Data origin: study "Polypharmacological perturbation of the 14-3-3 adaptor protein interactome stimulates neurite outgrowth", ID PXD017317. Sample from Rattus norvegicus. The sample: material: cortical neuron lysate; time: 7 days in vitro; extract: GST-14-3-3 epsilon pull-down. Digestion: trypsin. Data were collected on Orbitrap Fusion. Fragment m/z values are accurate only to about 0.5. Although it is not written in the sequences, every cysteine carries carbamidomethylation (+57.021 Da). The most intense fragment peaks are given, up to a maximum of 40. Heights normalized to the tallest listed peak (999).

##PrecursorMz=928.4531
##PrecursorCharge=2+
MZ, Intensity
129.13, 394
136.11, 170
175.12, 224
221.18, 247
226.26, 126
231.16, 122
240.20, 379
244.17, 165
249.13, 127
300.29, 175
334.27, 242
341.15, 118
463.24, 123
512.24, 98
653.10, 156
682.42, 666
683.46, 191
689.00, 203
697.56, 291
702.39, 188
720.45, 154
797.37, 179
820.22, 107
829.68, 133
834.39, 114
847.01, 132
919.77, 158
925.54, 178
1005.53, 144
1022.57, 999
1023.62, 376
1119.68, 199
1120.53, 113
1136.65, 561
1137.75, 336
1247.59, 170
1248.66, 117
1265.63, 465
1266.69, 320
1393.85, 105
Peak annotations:
175.12,y1
221.18,b2
334.27,b3
463.24,b4
682.42,y5
683.46,y5+i
697.56,y11^2
702.39,b6-H2O
720.45,b6
797.37,y6
834.39,b7
847.01,y14^2
919.77,parent-H2O^2
925.54,y7
1005.53,y8-NH3
1022.57,y8
1023.62,y8+i
1119.68,y9-NH3
1120.53,y9-NH3+i
1136.65,y9
1137.75,y9+i
1247.59,y10-H2O
1265.63,y10
1266.69,y10+i
1393.85,y11
ID: YGLEKENPKDYCIAR, probability 99%
Chemical formula: C81H126N22O26S
Mass error: -1.0 ppm
Matched intensity: 73%
Observed mass: 1854.892 Da
Order taken from the database: Y11-A14